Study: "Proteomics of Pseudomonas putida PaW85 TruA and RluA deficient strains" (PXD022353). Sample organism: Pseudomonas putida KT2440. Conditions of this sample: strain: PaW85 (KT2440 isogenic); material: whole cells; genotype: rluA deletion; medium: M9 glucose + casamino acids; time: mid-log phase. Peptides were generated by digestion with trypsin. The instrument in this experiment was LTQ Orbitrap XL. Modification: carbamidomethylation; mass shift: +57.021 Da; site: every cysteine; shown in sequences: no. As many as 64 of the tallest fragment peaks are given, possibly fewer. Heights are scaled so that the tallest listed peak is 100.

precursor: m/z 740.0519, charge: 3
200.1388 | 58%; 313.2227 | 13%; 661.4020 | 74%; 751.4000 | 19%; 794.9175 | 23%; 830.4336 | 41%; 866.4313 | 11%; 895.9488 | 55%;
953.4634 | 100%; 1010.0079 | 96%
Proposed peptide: AKIDMASPNMNLRDPILYR (90%)
Mods: none
Molecular formula: C96H160N28O28S2
Monoisotopic mass: 2217.1398 Da
Precursor mass error: -2.7 ppm
Share of listed intensity explained: 98%
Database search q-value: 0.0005
Protein: Glutamine--tRNA ligase (glnS, Q88IU5)
Position in protein: 188-206
Observed mass: 2217.134 Da
Order taken from the database: A1-K2, P8-D14, P15-R19
Assigned peaks: 953.4634 y16++, 1010.0079 y17++, 661.4020 y5, 200.1388 b2, 895.9488 y15++, 830.4336 y14++, 794.9175 y13++, 751.4000 y12++, 313.2227 b3